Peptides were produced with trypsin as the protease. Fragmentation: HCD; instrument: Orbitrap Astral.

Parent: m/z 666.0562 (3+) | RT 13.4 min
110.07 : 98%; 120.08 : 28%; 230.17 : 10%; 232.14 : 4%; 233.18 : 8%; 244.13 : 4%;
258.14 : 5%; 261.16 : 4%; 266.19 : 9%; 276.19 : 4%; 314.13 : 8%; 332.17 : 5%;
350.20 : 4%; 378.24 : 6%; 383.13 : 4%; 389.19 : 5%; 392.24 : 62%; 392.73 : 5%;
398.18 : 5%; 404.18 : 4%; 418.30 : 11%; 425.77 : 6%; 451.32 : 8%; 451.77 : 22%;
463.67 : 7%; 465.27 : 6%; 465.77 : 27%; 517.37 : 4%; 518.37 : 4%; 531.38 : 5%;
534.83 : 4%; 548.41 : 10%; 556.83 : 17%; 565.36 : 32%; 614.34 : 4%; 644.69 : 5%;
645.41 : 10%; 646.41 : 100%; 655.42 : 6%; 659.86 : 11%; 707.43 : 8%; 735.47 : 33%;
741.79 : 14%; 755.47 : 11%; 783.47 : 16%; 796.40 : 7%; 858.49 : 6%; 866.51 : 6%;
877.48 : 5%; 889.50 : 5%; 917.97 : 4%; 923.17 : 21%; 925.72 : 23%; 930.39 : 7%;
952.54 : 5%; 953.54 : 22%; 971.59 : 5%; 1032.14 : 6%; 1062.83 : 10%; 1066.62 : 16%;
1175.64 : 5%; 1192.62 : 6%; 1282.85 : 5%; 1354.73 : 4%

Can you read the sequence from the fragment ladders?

The 3+ precursor ion, m/z 666.0562, has neutral mass 1995.147 Da.

y ladder as read from the C-terminus, with water plus a proton (19.018) as the base:
y1 451.32: +432.30 = K(+304.21)
y2 565.36: +114.04 = N
y4 735.47: +170.11 = a gap that could be A + V, or G + L/I
y5 866.51: +131.04 = M
y6 953.54: +87.03 = S
y7 1066.62: +113.08 = L/I
Mass difference, last y ion to MH+: 929.53 = a stretch of undetermined residues

Start at 1.007 (a proton) and follow the b series from the N-terminus:
b1 418.30: +417.29 = L/I with the terminal +304.21
b2 531.38: +113.08 = L/I
b3 646.41: +115.03 = D
b4 783.47: +137.06 = H

Across the two ladders, b 783.47 to the complement of y 1066.62: 147.07 = F

Reading, N- to C-terminus: [TMTpro]-LLDHFLSM<170.11>NK[TMTpro] (unresolved stretches are given as masses). Any L could be I.

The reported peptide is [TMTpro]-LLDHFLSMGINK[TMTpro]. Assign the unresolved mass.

Gap 170.11 -> GI (170.106)
Peptide mass: 1995.147 Da (calculated).

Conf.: secure, 99%
Ion assignments: {"imm H": 110.07, "imm F": 120.08, "internal FL": 261.16, "internal LSMG": 389.19, "b4 2+": 392.24, "b1": 418.30, "y1": 451.32, "b5 2+": 465.77, "b2": 531.38, "b7-H2O 2+": 556.83, "y2": 565.36, "b3": 646.41, "b9 2+": 659.86, "y4": 735.47, "a4": 755.47, "b4": 783.47, "y5": 866.51, "y6": 953.54, "y7": 1066.62}